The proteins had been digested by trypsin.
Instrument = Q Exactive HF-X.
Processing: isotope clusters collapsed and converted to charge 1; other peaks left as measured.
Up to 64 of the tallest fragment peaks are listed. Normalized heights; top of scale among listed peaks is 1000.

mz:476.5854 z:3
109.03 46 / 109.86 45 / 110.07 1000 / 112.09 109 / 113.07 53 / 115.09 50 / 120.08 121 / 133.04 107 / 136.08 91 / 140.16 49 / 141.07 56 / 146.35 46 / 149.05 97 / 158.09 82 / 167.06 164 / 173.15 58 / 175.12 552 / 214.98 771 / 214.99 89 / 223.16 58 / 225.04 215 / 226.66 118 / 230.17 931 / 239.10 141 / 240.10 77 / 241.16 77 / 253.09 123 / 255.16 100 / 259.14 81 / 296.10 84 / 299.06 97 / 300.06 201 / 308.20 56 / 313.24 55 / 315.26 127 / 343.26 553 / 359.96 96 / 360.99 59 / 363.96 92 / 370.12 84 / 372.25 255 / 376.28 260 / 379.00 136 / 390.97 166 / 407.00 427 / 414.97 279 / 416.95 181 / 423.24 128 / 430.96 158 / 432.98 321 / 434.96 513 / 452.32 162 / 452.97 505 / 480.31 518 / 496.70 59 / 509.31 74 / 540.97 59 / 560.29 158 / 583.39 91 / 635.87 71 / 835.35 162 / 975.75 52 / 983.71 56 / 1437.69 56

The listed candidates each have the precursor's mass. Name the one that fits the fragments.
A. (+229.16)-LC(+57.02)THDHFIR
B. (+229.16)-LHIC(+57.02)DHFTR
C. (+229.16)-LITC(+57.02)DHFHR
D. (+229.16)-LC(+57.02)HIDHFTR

Which one? B, (+229.16)-LHIC(+57.02)DHFTR.

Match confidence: very strong, 99%
Ion assignments: 110.07 [immonium H], 112.09 [immonium R-NH3], 120.08 [immonium F], 133.04 [immonium C(cam)], 158.09 [y1-NH3], 175.12 [y1], 230.17 [intact tag], 259.14 [y2-NH3], 315.26 [a1], 343.26 [b1], 423.24 [y3], 452.32 [a2], 480.31 [b2], 560.29 [y4], 835.35 [y6]